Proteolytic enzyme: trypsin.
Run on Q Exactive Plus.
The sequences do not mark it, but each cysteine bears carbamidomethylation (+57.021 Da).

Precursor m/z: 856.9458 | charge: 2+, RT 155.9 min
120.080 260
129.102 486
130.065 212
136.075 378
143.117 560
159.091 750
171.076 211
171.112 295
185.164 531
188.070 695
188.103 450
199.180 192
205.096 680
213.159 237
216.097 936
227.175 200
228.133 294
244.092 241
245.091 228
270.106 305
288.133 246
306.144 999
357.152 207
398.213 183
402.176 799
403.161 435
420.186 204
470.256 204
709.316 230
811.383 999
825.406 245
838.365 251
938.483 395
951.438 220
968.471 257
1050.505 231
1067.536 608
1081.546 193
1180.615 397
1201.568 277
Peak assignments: 205.096 is y1 +W, 306.144 is y2 +T, 420.186 is y3 +N, 213.159 is b2 +VL, 825.406 is b9, 938.483 is b10 +L, 1067.536 is b11 +E, 1180.615 is b12 +L, 288.133 is y2-H2O, 402.176 is y3-H2O, 403.161 is y3-NH3, 1050.505 is b11-NH3, 185.164 is a2, 143.117 is internal LG-CO, 171.112 is internal LG, 188.103 is internal NT-CO, 199.180 is internal LI-CO, 216.097 is internal NT, 227.175 is internal LI, 228.133 is internal NL, 270.106 is internal GPD, 470.256 is internal NLEL, 159.091 is W immonium
Match: VLGPDSAANLELINTW
Assignment confidence: 99%
Calculated monoisotopic mass: 1711.8781 Da; Precursor error: -0.6 ppm; Matched intensity: 65%; Precursor neutral mass: 1711.877 Da; Cleavage: one end was not made by the enzyme; Order not shown by the fragments: V1-L2, G3-N9